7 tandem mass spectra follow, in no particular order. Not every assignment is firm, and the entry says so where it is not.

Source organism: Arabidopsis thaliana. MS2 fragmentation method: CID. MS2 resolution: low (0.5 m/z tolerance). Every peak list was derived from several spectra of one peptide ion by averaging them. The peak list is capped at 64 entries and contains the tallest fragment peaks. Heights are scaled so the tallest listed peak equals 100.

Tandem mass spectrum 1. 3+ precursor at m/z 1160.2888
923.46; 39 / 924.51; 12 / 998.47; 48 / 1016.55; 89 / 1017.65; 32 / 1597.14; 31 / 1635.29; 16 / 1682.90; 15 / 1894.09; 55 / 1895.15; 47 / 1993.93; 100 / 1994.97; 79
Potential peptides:
  (itraq8)-LC(cam)QLIDEYTQILVVAADNVGSTQLQNIR, probability 0.60
Peak assignments:
1016.55,y9
1894.09,b13
1895.15,b13 13C
1017.65,y9 13C

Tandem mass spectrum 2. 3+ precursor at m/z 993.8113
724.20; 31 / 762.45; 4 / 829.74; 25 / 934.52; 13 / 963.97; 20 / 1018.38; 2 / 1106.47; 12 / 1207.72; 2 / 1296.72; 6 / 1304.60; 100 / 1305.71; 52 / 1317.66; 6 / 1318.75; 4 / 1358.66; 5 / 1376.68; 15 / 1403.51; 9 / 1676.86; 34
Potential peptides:
  (itraq8)-SALNIQNSNAESAAPTATDGNEESQR, probability 0.90
Peak assignments:
1304.60,y12
1305.71,y12 13C
724.20,y14(2+)
829.74,b14-18(2+)
963.97,b17-18(2+)
934.52,y8
1106.47,y10
1403.51,b25(2+)
1317.66,b10
1358.66,y13-17
762.45,y6
1318.75,b10 13C
1207.72,y11
1018.38,y9-17

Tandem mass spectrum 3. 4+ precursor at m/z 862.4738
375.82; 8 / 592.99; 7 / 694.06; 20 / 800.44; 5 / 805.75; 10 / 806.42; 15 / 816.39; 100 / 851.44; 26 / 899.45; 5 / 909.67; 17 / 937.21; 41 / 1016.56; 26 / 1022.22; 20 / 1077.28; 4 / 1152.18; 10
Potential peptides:
  (itraq8)-VVDLATLTGAC(cam)IIALGTSMAGIYTPSDK(itraq8), probability 0.60
Peak assignments:
816.39,y13(2+) or b13(2+)
937.21,b16(2+)
851.44,y5
1016.56,b7
694.06,y10(2+)
375.82,y4(2+)
592.99,y8(2+)

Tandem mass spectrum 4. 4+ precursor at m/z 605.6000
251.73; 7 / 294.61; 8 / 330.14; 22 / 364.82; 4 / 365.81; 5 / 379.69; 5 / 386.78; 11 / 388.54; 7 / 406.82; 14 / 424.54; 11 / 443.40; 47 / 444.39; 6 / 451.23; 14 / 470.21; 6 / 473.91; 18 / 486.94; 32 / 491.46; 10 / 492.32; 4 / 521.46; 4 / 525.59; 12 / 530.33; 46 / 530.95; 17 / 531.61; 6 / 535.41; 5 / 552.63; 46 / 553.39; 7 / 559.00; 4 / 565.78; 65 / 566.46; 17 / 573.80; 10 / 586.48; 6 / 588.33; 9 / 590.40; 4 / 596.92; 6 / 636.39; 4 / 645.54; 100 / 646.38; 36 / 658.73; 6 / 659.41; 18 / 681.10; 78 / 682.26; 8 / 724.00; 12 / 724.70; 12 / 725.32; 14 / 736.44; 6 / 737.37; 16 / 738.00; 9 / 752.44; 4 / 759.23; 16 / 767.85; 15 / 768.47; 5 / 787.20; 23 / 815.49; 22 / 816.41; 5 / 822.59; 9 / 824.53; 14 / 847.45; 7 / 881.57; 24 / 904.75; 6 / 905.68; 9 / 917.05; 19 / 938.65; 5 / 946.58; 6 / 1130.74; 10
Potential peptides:
  (itraq8)-DGIWAVLAWMSILAHK(itraq8), probability 0.99
Peak assignments:
645.54,y8(2+)
681.10,y9(2+)
565.78,b8(2+)
443.40,y5(2+)
552.63,y7(2+)
530.33,b7(2+)
486.94,y6(2+)
787.20,y11(2+)
815.49,b12-18(2+)
330.14,y3(2+)
473.91,b6(2+)
659.41,y3
737.37,y10(2+)
767.85,b11(2+)
824.53,b12(2+)
451.23,y1
724.70,b10(2+)
386.78,y4(2+)
1130.74,b8
588.33,y2
822.59,y12(2+)
294.61,y2(2+)
847.45,b5
946.58,b6
590.40,b3
636.39,y8-18(2+)

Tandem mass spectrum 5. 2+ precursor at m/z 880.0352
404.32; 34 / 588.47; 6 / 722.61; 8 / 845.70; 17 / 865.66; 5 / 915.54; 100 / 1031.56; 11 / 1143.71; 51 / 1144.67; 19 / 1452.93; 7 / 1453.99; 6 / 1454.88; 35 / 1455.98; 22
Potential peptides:
  (itraq8)-VLVLDGVIQLTER, probability 0.90
Peak assignments:
915.54,y8
1143.71,y10
404.32,b1
1144.67,y10 13C
588.47,a3

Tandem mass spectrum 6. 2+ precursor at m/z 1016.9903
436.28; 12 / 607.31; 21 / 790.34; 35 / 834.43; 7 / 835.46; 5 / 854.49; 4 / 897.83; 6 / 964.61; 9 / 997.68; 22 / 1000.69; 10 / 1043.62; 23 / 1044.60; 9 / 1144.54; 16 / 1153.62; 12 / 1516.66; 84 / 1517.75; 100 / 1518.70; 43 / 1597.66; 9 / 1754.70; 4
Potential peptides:
  (itraq8)-MGGTTQYTVNNQMVNA, probability 0.90
Peak assignments:
790.34,y7
1043.62,b7
1144.54,b8
436.28,b1
1153.62,y10
1597.66,y15
1044.60,b7 13C

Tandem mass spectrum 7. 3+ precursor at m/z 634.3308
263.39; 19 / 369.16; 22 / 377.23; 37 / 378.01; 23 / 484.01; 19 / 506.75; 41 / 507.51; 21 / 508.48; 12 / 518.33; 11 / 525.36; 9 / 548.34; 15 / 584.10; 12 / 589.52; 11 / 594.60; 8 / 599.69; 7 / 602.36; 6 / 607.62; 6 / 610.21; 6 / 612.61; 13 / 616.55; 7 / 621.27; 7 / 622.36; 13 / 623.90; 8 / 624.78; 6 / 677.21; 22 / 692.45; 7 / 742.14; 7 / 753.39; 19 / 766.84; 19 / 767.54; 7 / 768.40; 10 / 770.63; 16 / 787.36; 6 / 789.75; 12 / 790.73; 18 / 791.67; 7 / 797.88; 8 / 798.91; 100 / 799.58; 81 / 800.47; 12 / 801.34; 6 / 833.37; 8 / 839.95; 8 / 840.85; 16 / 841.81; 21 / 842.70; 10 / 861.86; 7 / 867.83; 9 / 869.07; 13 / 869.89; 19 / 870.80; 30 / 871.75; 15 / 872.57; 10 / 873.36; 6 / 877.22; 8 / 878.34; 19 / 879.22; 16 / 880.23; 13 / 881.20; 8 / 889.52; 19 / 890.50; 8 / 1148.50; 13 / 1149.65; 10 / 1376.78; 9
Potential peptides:
  (itraq8)-GGVANGESGDVERPPR, probability 0.99
Peak assignments:
506.75,y9(2+)
377.23,y6(2+)
369.16,y3
263.39,y4(2+)
766.84,b13(2+)
889.52,b7
753.39,y6
770.63,y15(2+)
1148.50,b10
518.33,b3
589.52,b4
1149.65,b10 13C
525.36,y4
1376.78,b12
890.50,b7 13C
692.45,y13(2+)
599.69,y11(2+)